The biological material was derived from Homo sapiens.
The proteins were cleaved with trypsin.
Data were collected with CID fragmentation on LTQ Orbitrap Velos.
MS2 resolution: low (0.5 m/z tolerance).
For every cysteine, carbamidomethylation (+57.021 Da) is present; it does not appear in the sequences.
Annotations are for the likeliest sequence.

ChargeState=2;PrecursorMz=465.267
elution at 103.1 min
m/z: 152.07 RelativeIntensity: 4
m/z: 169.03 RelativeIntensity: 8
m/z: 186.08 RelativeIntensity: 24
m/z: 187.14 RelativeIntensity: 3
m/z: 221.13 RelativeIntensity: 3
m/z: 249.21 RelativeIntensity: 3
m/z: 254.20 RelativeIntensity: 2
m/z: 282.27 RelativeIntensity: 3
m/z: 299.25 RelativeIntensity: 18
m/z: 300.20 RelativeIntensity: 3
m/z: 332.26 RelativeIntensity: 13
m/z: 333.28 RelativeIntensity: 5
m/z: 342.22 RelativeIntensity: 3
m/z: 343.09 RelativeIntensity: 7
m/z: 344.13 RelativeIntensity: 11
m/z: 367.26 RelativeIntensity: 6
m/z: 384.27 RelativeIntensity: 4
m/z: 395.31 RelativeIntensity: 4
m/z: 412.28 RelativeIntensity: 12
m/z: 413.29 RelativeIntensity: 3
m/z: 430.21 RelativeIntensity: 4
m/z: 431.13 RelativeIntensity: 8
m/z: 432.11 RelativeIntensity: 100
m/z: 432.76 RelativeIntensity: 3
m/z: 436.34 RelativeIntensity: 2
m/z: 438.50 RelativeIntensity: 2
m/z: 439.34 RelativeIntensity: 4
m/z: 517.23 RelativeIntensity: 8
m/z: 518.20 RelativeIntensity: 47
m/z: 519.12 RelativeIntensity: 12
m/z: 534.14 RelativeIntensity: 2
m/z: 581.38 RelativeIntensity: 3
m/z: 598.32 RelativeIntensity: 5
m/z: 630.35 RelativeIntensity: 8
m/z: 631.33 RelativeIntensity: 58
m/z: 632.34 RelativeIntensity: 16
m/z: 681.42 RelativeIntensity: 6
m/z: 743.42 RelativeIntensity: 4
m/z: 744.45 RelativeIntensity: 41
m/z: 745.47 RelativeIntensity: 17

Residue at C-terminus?
Arginine, symbol R.

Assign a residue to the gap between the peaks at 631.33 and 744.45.
The two peaks differ by 113.12; this matches leucine or isoleucine (L/I), residue mass 113.08.

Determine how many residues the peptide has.
A total of 7 residues.

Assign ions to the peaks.
  631.33 y4
  518.20 y3
  744.45 y5
  186.08 b2
  299.25 b3
  632.34 y4 13C
  332.26 y2
  519.12 y3 13C
  412.28 b4
  169.03 b2-NH3
  598.32 b5
  395.31 b4-NH3
  384.27 a4
  581.38 b5-NH3
  282.27 b3-NH3
  413.29 b4 13C

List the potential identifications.
GQILWFR[+10.0083], probability 99%